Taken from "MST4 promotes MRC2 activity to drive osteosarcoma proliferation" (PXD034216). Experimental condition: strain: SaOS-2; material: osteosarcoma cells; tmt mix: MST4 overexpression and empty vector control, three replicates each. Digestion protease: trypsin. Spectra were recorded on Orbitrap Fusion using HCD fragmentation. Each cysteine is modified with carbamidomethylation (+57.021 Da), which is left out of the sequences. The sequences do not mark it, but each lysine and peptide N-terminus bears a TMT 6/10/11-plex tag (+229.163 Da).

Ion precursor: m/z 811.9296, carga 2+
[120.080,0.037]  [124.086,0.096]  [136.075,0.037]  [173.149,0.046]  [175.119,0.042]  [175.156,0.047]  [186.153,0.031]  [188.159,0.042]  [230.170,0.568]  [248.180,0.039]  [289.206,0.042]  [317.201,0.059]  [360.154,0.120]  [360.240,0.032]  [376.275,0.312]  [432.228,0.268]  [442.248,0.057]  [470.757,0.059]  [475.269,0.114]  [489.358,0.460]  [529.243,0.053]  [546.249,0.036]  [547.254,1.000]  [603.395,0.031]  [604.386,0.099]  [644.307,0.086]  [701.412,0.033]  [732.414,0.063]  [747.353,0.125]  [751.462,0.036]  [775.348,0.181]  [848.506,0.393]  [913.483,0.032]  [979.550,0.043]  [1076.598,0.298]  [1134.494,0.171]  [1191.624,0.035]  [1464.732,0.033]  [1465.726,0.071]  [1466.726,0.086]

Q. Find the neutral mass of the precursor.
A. From (m/z − 1.00728) × 2 we get 1621.845 Da.

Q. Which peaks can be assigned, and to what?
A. {"y1+": 376.275, "y2+": 489.358, "y3+": 604.386, "y5+": 848.506, "y6+": 979.550, "y7+": 1076.598, "y8+": 1191.624, "b1+": 317.201, "b2+": 432.228, "b3+": 547.254, "b4+": 644.307, "b5+": 775.348, "b8+": 1134.494, "b3-H2O+": 529.243, "a1+": 289.206, "a5+": 747.353, "int PFD": 360.154, "imm(F)": 120.080, "intact tag": 230.170}

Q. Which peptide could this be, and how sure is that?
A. SDDPMPFDIK
Confidence: 0.99
Next best: none close

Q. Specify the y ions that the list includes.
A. y1, y2, y3, y5, y6, y7 and y8.